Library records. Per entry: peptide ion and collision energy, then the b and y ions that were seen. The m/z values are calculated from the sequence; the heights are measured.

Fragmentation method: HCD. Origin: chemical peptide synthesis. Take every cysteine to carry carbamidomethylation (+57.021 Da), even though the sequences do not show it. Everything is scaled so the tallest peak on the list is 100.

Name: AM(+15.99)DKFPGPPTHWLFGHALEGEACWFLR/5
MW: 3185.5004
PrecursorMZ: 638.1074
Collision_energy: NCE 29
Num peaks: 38
175.1190 16 y1
218.1394 4 y3 2+
219.0798 4 b2
288.2030 25 y2
311.1790 6 y4 2+
334.1067 3 b3
382.1758 4 b7 2+
391.1943 17 y5 2+
426.7129 2 y6 2+
430.7022 1 b8 2+
435.2714 83 y3
462.2017 5 b4
598.2819 8 b11 2+
609.2701 10 b5
612.6277 14 b16 3+
621.3508 100 y4
636.3068 15 b17 3+
674.0015 9 b18 3+
691.3215 4 b12 2+
717.0156 20 b19 3+
736.0228 16 b20 3+
747.8635 3 b13 2+
763.3444 5 b7
773.3670 6 y13 2+
776.3774 3 y19 3+
779.0370 57 b21 3+
781.3814 26 y5
802.7161 32 b22 3+
808.7284 10 y20 3+
821.3978 3 b14 2+
849.9085 6 b15 2+
852.4185 7 y6
856.0596 3 b23 3+
918.4379 4 b16 2+
953.9565 4 b17 2+
1010.4985 4 b18 2+
1075.0198 3 b19 2+
1203.5704 3 b22 2+

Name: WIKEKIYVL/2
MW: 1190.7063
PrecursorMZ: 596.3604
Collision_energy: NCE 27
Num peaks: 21
132.1019 14 y1
231.1703 33 y2
300.1707 33 b2
382.7313 1 y6 2+
394.2336 4 y3
399.7473 1 b6 2+
428.2656 2 b3
446.7787 21 y7 2+
481.2789 13 b7 2+
503.3208 9 y8 2+
507.3177 1 y4
530.8131 53 b8 2+
557.3082 8 b4
635.4127 7 y5
685.4032 7 b5
764.4553 21 y6
798.4872 18 b6
892.5502 100 y7
961.5505 24 b7
1005.6343 14 y8
1060.6190 9 b8

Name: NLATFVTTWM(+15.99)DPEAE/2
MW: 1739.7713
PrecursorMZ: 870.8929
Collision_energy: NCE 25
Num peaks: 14
148.0604 65 y1
219.0975 48 y2
228.1343 54 b2
299.1714 45 b3
400.2191 33 b4
445.1929 100 y4
547.2875 40 b5
560.2198 61 y5
646.3559 70 b6
747.4036 46 b7
848.4512 37 b8
893.3345 64 y7
994.3823 38 y8
1095.4299 68 y9

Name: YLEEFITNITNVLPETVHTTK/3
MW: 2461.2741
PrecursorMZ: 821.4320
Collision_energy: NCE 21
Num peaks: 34
147.1128 1 y1
248.1605 2 y2
277.1547 45 b2
349.2082 3 y3
406.1973 19 b3
456.7429 34 y8 2+
486.2671 3 y4
513.2849 13 y9 2+
535.2399 21 b4
585.3355 2 y5
619.8406 6 y11 2+
670.3644 14 y12 2+
682.3083 20 b5
686.3832 2 y6
726.9065 7 y13 2+
783.9279 22 y14 2+
795.3923 25 b6
815.4258 14 y7
834.4518 73 y15 2+
890.9938 54 y16 2+
896.4400 7 b7
912.4785 100 y8
964.5280 47 y17 2+
1010.4829 4 b8
1025.5626 23 y9
1029.0493 35 y18 2+
1057.5438 1 b18 2+
1093.5706 70 y19 2+
1123.5670 6 b9
1224.6146 2 b10
1238.6740 4 y11
1338.6576 6 b11
1437.7261 10 b12
1550.8101 3 b13

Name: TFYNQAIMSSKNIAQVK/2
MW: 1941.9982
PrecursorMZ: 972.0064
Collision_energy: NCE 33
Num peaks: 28
147.1128 18 y1
246.1812 27 y2
249.1234 63 b2
374.2398 15 y3
412.1867 24 b3
445.2769 39 y4
526.2296 16 b4
558.3610 12 y5
645.3659 3 y12 2+
654.2882 19 b5
672.4039 27 y6
693.3295 3 b12 2+
709.3952 4 y13 2+
725.3253 26 b6
749.8716 3 b13 2+
766.4167 14 y14 2+
800.4988 15 y7
838.4094 8 b7
847.9484 25 y15 2+
887.5309 21 y8
974.5629 56 y9
1105.6034 100 y10
1218.6875 56 y11
1289.7246 47 y12
1385.6519 3 b12
1417.7832 9 y13
1498.7358 2 b13
1531.8260 7 y14

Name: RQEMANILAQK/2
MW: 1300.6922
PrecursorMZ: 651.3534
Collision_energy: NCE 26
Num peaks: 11
147.1128 23 y1
275.1714 20 y2
346.2085 30 y3
422.2107 12 b7 2+
478.7527 12 b8 2+
616.2872 6 b5
730.3301 24 b6
843.4141 100 b7
956.4982 96 b8
1027.5353 50 b9
1155.5939 20 b10

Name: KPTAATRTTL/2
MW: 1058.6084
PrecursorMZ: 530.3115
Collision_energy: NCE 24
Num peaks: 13
226.1550 35 b2
327.2027 4 b3
398.2398 8 b4
414.2403 2 b8 2+
417.7376 2 y8 2+
464.7642 16 b9 2+
466.2640 100 y9 2+
469.2769 5 b5
591.3461 8 y5
662.3832 16 y6
733.4203 17 y7
834.4680 48 y8
931.5208 79 y9

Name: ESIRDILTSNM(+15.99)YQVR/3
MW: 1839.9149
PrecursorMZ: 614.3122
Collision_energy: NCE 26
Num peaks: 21
175.1190 53 y1
217.0819 100 b2
274.1874 28 y2
356.6760 21 y5 2+
402.2459 28 y3
413.6974 32 y6 2+
457.2134 14 y7 2+
464.7585 24 b8 2+
507.7373 26 y8 2+
565.3093 75 y4
601.2940 13 b5
638.8137 31 b11 2+
712.3447 58 y5
714.3781 83 b6
720.3454 12 b12 2+
756.3854 17 y12 2+
826.3876 30 y6
827.4622 60 b7
913.4196 42 y7
928.5098 28 b8
1014.4673 19 y8

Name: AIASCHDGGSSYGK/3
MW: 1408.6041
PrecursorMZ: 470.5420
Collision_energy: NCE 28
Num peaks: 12
147.1128 3 y1
185.1284 14 b2
204.1343 4 y2
256.1656 1 b3
454.1989 6 y9 2+
534.2142 10 y10 2+
577.7302 15 y11 2+
613.2488 100 y12 2+
655.3046 4 y7
669.7908 5 y13 2+
770.3315 6 y8
907.3904 5 y9

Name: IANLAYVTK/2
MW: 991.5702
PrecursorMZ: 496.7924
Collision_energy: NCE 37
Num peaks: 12
147.1128 16 y1
185.1284 52 b2
248.1605 62 y2
299.1714 100 b3
347.2289 38 y3
412.2554 1 b4
483.2926 1 b5
510.2922 38 y4
581.3293 35 y5
694.4134 13 y6
808.4564 19 y7
879.4935 20 y8

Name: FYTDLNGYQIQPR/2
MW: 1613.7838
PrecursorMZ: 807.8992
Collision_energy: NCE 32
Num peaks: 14
175.1190 21 y1
272.1717 59 y2
311.1390 40 b2
400.2303 37 y3
412.1867 6 b3
513.3143 17 y4
527.2136 11 b4
641.3729 33 y5
804.4363 21 y6
861.4577 81 y7
975.5007 100 y8
1088.5847 39 y9
1203.6117 44 y10
1304.6593 58 y11

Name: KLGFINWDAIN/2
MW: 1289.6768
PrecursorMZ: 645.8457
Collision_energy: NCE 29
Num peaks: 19
133.0608 28 y1
242.1863 4 b2
246.1448 11 y2
299.2078 3 b3
317.1819 1 y3
337.2052 1 b6 2+
430.2449 2 b7 2+
432.2089 1 y4
446.2762 10 b4
487.7584 18 b8 2+
523.2769 13 b9 2+
559.3602 20 b5
579.8190 1 b10 2+
618.2882 2 y5
673.4032 13 b6
859.4825 9 b7
974.5094 25 b8
1045.5465 100 b9
1158.6306 15 b10

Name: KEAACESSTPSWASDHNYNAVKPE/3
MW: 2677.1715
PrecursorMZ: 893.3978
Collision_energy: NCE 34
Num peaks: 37
148.0604 2 y1
245.1132 100 y2
258.1448 3 b2
329.1819 4 b3
373.2082 13 y3
388.6658 1 b7 2+
400.2191 4 b4
472.2766 1 y4
536.2645 1 y9 2+
543.3137 1 y5
560.2497 2 b5
637.2940 1 y11 2+
657.3566 1 y6
672.8126 1 y12 2+
689.2923 3 b6
765.8522 1 y13 2+
776.3243 2 b7
804.3358 1 b15 2+
820.4199 1 y7
857.8947 1 y15 2+
863.3564 2 b8
872.8652 1 b16 2+
929.8867 4 b17 2+
934.4629 1 y8
964.4041 5 b9
1011.4183 2 b18 2+
1068.4398 4 b19 2+
1071.5217 1 y9
1103.9584 5 b20 2+
1139.9871 1 y20 2+
1148.4888 2 b11
1153.4926 2 b21 2+
1186.5487 1 y10
1217.5400 1 b22 2+
1273.5808 1 y11
1334.5681 1 b12
1344.6179 1 y12

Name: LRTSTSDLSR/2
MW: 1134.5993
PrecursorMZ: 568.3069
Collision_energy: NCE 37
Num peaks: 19
175.1190 39 y1
262.1510 6 y2
270.1924 12 b2
371.2401 2 b3
375.2350 80 y3
381.1931 5 b7 2+
437.7351 1 b8 2+
458.2722 2 b4
481.2511 2 b9 2+
490.2620 4 y4
511.7649 8 y9 2+
577.2940 9 y5
646.3519 4 b6
678.3417 10 y6
761.3788 100 b7
765.3737 20 y7
866.4214 51 y8
874.4629 12 b8
961.4949 8 b9